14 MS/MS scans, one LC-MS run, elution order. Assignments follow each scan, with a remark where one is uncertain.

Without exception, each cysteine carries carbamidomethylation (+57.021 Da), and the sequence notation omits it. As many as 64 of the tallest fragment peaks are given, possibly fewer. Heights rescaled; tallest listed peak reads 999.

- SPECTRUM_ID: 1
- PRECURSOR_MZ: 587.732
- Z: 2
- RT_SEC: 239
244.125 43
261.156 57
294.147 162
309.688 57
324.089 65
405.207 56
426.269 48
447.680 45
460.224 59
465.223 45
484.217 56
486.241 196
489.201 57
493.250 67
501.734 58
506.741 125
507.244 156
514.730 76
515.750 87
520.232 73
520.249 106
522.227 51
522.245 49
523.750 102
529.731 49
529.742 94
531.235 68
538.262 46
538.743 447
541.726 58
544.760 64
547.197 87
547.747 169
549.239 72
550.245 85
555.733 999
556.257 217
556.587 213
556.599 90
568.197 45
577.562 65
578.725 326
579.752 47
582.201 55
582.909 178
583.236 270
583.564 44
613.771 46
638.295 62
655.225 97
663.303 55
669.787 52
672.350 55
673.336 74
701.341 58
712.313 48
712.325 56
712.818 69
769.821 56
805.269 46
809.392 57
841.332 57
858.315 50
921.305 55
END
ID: RPM(+15.99)SS(+79.97)PEM(+15.99)K [45%] or RPM(+15.99)S(+79.97)SPEM(+15.99)K [45%]
Organism: Homo sapiens
Peak assignments for the first candidate: {"y2": 294.147, "y4": 520.249, "y7": 921.305, "b5": 655.225, "precursor-98^2+": 538.743, "precursor-64^2+": 555.733, "precursor-18^2+": 578.725}

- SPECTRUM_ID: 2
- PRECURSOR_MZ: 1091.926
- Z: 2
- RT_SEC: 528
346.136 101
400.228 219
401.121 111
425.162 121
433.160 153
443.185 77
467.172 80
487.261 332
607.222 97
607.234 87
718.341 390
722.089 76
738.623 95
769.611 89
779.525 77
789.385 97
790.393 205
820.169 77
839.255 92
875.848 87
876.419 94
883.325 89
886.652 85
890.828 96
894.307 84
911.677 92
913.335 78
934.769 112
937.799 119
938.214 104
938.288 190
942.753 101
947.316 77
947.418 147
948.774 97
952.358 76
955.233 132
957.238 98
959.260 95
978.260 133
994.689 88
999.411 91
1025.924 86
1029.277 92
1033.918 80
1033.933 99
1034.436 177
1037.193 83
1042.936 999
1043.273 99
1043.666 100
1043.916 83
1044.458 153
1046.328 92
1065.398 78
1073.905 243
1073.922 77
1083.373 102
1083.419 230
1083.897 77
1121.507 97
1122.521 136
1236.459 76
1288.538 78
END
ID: SSGNSSSSGSGS(+79.97)GSTSAGSSSPGAR [30%] or SSGNSSSSGS(+79.97)GSGSTSAGSSSPGAR [25%] or SSGNSSSS(+79.97)GSGSGSTSAGSSSPGAR [15%] or SSGNSSS(+79.97)SGSGSGSTSAGSSSPGAR [5%]
Peak assignments for the first candidate: {"y4": 400.228, "y5": 487.261, "y8": 718.341, "y9": 789.385, "y10": 876.419, "y13": 1121.507, "y14": 1288.538, "y20^2+": 875.848, "b4": 346.136, "b5": 433.160, "b7": 607.234, "y24-98^2+": 999.411, "precursor-98^2+": 1042.936, "precursor-17^2+": 1083.419, "y13 isotope": 1122.521}

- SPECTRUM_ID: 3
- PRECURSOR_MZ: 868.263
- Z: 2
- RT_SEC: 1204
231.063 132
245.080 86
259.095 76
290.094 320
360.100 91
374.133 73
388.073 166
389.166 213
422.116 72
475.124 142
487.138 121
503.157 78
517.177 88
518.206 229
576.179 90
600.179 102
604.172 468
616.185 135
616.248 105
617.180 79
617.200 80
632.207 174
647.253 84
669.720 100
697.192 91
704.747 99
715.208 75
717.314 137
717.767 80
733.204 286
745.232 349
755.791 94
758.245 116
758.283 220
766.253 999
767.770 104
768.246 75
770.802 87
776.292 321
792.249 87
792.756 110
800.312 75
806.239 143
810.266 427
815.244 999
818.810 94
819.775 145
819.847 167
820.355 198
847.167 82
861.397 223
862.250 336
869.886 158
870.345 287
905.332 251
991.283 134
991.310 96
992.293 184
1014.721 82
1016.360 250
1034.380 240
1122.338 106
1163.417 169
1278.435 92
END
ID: DDEDEEEEEEVS(+79.97)DS [55%] or DDEDEEEEEEVSDS(+79.97) [45%]
Organism: Homo sapiens
Peak assignments for the first candidate: {"y3": 388.073, "y4": 487.138, "y5": 616.185, "y6": 745.232, "b2": 231.063, "b3": 360.100, "b4": 475.124, "b5": 604.172, "b6": 733.204, "b7": 862.250, "b8": 991.310, "y3-98": 290.094, "y4-98": 389.166, "y5-98": 518.206, "y6-98": 647.253, "y7-98": 776.292, "y8-98": 905.332, "y9-98": 1034.380, "y10-98": 1163.417, "y11-98": 1278.435, "b6-18": 715.208, "a5": 576.179, "internal EDEE": 503.157, "internal EEEE": 517.177}

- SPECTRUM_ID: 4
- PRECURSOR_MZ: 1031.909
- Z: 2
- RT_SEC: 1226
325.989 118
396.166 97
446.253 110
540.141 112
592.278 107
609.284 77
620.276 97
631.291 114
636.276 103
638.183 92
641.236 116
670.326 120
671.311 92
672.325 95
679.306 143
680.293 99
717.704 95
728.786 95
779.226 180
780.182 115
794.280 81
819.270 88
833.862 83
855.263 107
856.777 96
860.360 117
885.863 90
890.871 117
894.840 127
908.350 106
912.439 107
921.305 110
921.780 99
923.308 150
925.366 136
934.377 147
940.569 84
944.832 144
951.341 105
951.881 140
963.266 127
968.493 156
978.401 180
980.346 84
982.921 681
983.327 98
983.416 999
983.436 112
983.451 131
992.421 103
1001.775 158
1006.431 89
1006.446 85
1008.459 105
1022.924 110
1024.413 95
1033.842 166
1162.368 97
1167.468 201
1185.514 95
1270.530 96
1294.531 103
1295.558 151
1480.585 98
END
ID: T(+79.97)KSWGEQCPETSGTDSGR [45%] or TKS(+79.97)WGEQCPETSGTDSGR [40%]
Organism: Homo sapiens
Peak assignments for the first candidate: {"y6": 592.278, "y7": 679.306, "y10": 1006.446, "y12": 1294.531, "y14": 1480.585, "b6-98": 671.311, "b10-98": 1185.514, "precursor-98^2+": 982.921, "precursor-18^2+": 1022.924, "precursor-98^2+ isotope": 983.416}

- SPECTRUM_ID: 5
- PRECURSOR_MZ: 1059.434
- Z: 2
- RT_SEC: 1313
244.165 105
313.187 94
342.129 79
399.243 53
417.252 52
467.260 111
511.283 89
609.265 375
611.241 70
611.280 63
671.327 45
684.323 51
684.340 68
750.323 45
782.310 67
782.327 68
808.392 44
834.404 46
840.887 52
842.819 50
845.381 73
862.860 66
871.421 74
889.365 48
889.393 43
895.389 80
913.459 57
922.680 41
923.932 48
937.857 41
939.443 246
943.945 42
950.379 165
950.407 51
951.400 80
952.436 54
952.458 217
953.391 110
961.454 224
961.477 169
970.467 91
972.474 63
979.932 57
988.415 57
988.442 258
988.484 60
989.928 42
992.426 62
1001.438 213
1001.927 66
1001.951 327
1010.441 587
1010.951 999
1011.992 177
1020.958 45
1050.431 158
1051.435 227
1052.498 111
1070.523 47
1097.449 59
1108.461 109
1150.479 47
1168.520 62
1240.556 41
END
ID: RKNS(+79.97)TDLDSAPEDPTS(+79.97)PK [65%] or RKNST(+79.97)DLDSAPEDPTS(+79.97)PK [30%]
Organism: Homo sapiens
Peak assignments for the first candidate: {"y2": 244.165, "y5": 609.265, "y8": 950.379, "y10": 1108.461, "b3": 399.243, "b6": 782.327, "b7": 895.389, "b8": 1010.441, "b9": 1097.449, "b10": 1168.520, "b16^2+": 937.857, "y3-98": 313.187, "y5-98": 511.283, "b6-98": 684.340, "b8-18": 992.426, "b10-98": 1070.523, "b10-18": 1150.479, "precursor-18^2+": 1050.431, "internal PED": 342.129}

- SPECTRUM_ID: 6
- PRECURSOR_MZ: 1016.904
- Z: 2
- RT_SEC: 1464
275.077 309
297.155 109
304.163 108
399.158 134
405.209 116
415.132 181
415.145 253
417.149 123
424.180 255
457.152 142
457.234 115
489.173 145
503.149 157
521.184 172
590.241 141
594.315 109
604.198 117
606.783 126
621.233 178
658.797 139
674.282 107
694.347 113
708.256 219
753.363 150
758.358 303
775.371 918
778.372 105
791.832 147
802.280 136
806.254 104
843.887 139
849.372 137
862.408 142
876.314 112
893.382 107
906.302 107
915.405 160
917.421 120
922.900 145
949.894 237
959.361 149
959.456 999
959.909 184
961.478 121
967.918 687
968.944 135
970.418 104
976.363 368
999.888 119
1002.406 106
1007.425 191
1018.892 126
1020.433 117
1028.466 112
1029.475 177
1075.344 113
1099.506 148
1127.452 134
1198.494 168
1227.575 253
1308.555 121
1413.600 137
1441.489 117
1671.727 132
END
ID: NCSASTSQAS(+79.97)PSPCITER [99%]
PTMs: phosphorylation on S10
Elemental formula: C75H126N25O35PS2
Intensity explained: 50%
Organism: Homo sapiens
Peak assignments: {"y2": 304.163, "y3": 405.209, "y6": 775.371, "y7": 862.408, "y8": 959.456, "y15": 1671.727, "b2": 275.077, "b6": 621.233, "b7": 708.256, "y6-17": 758.358, "y9-98": 1028.466, "y10-98": 1099.506, "y10-18^2+": 590.241, "y11-98": 1227.575, "y11-17": 1308.555, "y14-18^2+": 791.832, "b4-18": 415.145, "b5-17": 503.149, "b6-17": 604.198, "b10-98": 976.363, "precursor-98^2+": 967.918}

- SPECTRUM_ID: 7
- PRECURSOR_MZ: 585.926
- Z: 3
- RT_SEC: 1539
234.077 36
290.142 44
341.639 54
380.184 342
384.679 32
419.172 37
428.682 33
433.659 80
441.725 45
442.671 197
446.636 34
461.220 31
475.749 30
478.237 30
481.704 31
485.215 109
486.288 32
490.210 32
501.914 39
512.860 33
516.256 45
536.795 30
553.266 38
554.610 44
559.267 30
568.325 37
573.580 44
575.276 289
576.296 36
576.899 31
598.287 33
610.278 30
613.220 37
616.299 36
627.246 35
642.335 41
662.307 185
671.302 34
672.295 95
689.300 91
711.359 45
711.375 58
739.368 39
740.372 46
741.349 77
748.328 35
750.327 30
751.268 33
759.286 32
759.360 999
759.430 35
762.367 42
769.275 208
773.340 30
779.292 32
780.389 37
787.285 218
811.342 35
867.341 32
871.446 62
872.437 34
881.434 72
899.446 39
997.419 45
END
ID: TS(+79.97)SKESSPIPSPTSDR [35%] or TSS(+79.97)KESSPIPSPTSDR [35%] or T(+79.97)SSKESSPIPSPTSDR [10%]
Organism: Homo sapiens
Peak assignments for the first candidate: {"y2": 290.142, "y5": 575.276, "y6": 662.307, "y7": 759.360, "y7^2+": 380.184, "y8": 872.437, "b5": 613.220, "b7": 787.285, "b8^2+": 442.671, "b9": 997.419, "y7-18": 741.349, "b4-17^2+": 234.077, "b7-98": 689.300, "b7-18": 769.275, "b9-98": 899.446, "b9-18^2+": 490.210, "a7": 759.286, "precursor-98^3+": 553.266}

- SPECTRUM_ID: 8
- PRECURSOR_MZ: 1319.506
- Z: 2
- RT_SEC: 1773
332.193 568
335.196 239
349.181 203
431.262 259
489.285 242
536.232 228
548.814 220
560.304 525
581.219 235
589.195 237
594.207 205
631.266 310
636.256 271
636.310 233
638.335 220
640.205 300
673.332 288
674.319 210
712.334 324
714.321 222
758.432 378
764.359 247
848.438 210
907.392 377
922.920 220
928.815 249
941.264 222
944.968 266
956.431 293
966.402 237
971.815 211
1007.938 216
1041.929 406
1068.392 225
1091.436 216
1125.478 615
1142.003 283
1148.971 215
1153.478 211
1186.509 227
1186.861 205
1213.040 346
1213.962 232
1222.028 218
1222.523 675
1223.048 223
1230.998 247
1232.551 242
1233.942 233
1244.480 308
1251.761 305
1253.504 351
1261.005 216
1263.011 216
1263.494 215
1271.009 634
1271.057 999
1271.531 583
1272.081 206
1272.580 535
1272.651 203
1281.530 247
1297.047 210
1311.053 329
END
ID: VDEDS(+79.97)AEDTQS(+79.97)NDGKEVVEVGQK [35%] or VDEDSAEDT(+79.97)QS(+79.97)NDGKEVVEVGQK [10%] or VDEDS(+79.97)AEDT(+79.97)QSNDGKEVVEVGQK [10%]
Peak assignments for the first candidate: {"y3": 332.193, "y4": 431.262, "y5": 560.304, "y7": 758.432}

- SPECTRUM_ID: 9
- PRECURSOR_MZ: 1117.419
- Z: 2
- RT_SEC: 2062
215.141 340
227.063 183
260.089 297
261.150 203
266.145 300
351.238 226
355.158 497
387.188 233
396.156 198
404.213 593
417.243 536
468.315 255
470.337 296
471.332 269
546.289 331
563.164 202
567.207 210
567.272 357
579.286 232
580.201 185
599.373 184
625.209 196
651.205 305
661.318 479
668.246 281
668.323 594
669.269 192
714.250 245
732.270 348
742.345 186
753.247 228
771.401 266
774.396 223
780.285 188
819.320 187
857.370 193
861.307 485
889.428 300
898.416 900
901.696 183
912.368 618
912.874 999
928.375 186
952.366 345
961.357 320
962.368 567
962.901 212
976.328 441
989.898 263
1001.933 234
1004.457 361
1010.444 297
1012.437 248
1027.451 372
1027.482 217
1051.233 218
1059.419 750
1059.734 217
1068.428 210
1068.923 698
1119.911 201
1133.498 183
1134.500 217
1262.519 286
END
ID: LTS(+79.97)IGS(+79.97)DEDEETETYQEK [85%]
PTMs: phosphorylation on S3 and phosphorylation on S6
Elemental formula: C85H134N20O46P2
Intensity explained: 23%
Organism: Homo sapiens
Peak assignments: {"y3": 404.213, "y4": 567.272, "y5": 668.323, "y7": 898.416, "y8": 1027.451, "b2": 215.141, "y3-17": 387.188, "y8-17": 1010.444, "y14-18^2+": 861.307, "y16-98^2+": 961.357, "precursor-98^2+": 1068.428}

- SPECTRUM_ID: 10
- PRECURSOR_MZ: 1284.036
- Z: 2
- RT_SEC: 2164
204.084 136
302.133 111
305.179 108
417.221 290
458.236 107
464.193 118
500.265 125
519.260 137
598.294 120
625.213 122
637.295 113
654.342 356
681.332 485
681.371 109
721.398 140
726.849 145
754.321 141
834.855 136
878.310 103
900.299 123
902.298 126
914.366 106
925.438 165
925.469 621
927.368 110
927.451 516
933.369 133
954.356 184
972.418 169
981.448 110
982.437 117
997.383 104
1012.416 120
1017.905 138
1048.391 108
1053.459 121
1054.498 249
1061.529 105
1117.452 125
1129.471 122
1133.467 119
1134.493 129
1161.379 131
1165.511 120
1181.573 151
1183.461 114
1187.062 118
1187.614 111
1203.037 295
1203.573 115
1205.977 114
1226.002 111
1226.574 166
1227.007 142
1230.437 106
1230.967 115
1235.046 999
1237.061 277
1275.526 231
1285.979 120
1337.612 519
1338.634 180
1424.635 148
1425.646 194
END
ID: LKS(+79.97)VEDEM(+15.99)DSPGEEPFYTGQGR [90%]
PTMs: phosphorylation on S3 and oxidation on M8
Elemental formula: C105H160N27O44PS
Intensity explained: 34%
Organism: Homo sapiens
Peak assignments: {"y4": 417.221, "y6": 681.332, "y9": 1054.498, "y12": 1337.612, "y13": 1424.635, "b5": 637.295, "y5-18": 500.265, "y10-18": 1165.511, "y15-18^2+": 834.855, "b6-98": 654.342, "precursor-98^2+": 1235.046, "precursor-17^2+": 1275.526, "y13 isotope": 1425.646}

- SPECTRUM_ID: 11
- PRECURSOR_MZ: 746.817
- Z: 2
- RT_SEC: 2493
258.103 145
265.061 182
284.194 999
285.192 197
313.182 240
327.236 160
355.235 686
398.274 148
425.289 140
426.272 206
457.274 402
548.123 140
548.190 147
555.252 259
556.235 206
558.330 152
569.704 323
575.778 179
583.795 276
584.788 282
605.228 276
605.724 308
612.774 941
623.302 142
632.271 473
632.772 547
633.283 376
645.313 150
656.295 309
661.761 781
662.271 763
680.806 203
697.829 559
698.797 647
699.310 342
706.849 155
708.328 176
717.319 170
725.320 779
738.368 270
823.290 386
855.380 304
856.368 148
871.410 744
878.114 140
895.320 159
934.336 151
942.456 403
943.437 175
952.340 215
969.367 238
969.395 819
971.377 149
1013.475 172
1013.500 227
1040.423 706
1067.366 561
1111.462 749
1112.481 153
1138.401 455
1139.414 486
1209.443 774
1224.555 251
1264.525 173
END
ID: GILAADES(+79.97)TGS(+79.97)IAK [95%]
PTMs: phosphorylation on S8 and phosphorylation on S11
Elemental formula: C56H99N15O28P2
Intensity explained: 58%
Organism: Homo sapiens
Peak assignments: {"y5": 555.252, "y6": 656.295, "y7": 823.290, "y8": 952.340, "y9": 1067.366, "y10": 1138.401, "y10^2+": 569.704, "y11": 1209.443, "y11^2+": 605.228, "y12^2+": 661.761, "b3": 284.194, "b4": 355.235, "b5": 426.272, "y5-98": 457.274, "y6-98": 558.330, "y7-98": 725.320, "y8-18": 934.336, "y9-98": 969.395, "y10-98": 1040.423, "y11-98": 1111.462, "y11-98^2+": 556.235, "y12-98": 1224.555, "y12-98^2+": 612.774, "a4": 327.236, "a5": 398.274, "precursor-98^2+": 697.829, "y11^2+ isotope": 605.724, "y10 isotope": 1139.414}

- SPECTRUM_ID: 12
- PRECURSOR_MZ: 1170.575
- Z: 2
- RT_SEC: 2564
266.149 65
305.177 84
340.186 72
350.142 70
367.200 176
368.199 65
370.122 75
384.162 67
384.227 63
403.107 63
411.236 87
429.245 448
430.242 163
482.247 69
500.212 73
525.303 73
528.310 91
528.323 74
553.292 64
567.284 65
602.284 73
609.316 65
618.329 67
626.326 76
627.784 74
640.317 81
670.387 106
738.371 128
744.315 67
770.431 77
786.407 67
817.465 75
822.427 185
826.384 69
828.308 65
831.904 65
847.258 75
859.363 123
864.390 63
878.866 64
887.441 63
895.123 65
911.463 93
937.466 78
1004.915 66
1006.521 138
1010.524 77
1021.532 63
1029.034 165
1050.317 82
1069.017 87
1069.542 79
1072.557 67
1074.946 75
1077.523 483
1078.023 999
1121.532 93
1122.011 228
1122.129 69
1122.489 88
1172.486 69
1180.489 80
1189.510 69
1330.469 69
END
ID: SVPPATPATPTS(+79.97)PATVDAAVPGAGK [55%] or SVPPATPATPTSPAT(+79.97)VDAAVPGAGK [25%] or SVPPATPATPT(+79.97)SPATVDAAVPGAGK [10%]
Organism: Homo sapiens
Peak assignments for the first candidate: {"y5": 429.245, "y6": 528.310, "y8": 670.387, "y23^2+": 1077.523, "b6": 553.292, "b9": 822.427, "y23-17^2+": 1069.017, "b3-18": 266.149, "a6": 525.303, "y23^2+ isotope": 1078.023}

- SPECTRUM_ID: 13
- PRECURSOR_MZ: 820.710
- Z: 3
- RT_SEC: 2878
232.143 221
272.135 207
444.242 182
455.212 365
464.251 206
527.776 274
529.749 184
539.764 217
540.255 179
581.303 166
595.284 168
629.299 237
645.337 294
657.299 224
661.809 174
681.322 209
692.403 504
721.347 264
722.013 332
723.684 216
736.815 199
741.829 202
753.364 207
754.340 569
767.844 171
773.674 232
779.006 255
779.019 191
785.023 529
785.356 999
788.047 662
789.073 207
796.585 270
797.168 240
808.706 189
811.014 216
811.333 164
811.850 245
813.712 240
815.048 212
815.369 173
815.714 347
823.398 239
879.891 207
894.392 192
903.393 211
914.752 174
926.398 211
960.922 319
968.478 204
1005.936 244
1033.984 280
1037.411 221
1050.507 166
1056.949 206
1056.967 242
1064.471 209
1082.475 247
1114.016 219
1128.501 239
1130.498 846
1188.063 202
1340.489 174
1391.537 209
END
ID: SLPELDRDKSDS(+79.97)DTEGLLFSR [45%] or SLPELDRDKS(+79.97)DSDTEGLLFSR [30%] or SLPELDRDKSDSDT(+79.97)EGLLFSR [15%]
Organism: Homo sapiens
Peak assignments for the first candidate: {"y6": 692.403, "y13^2+": 767.844, "y15^2+": 903.393, "y16^2+": 960.922, "y19^2+": 1130.498, "b9^2+": 527.776, "y15-18^2+": 894.392, "y17-98^2+": 968.478, "b8-17^2+": 455.212, "b14-18^2+": 811.333, "precursor-98^3+": 788.047, "precursor-17^3+": 815.048}

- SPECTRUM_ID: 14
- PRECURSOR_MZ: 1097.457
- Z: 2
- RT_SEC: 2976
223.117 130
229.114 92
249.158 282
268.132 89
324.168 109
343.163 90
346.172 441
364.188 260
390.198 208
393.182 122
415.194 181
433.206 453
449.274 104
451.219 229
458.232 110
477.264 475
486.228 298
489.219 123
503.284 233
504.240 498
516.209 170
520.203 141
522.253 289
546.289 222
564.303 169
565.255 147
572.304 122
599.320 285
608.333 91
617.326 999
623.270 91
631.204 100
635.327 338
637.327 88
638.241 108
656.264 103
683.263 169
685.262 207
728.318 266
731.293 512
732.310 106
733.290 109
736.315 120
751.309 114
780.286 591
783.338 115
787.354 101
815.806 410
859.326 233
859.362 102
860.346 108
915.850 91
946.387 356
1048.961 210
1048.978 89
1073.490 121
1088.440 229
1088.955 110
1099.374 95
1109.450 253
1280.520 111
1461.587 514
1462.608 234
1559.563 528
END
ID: LSYLSAPGS(+79.97)EYSMYSTDSR [99%]
PTMs: phosphorylation on S9
Elemental formula: C91H137N22O37PS
Intensity explained: 51%
Organism: Homo sapiens
Peak assignments: {"y5": 565.255, "y6": 728.318, "y7": 859.362, "y8": 946.387, "y9": 1109.450, "y13": 1559.563, "y13^2+": 780.286, "y14^2+": 815.806, "y15^2+": 859.326, "y16^2+": 915.850, "b3": 364.188, "b4": 477.264, "b5": 564.303, "y13-98": 1461.587, "y13-98^2+": 731.293, "b3-18": 346.172, "b5-18": 546.289, "b6-18": 617.326, "a4": 449.274, "precursor-18^2+": 1088.440, "precursor-17^2+": 1088.955, "internal SYLS": 451.219}

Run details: Species: Homo sapiens. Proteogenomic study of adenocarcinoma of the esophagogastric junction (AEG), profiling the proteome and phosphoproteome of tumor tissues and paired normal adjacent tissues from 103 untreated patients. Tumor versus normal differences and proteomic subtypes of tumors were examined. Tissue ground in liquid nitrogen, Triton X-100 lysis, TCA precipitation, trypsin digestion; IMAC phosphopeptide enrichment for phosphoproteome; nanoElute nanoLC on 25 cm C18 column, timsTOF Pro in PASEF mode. The protease here was trypsin.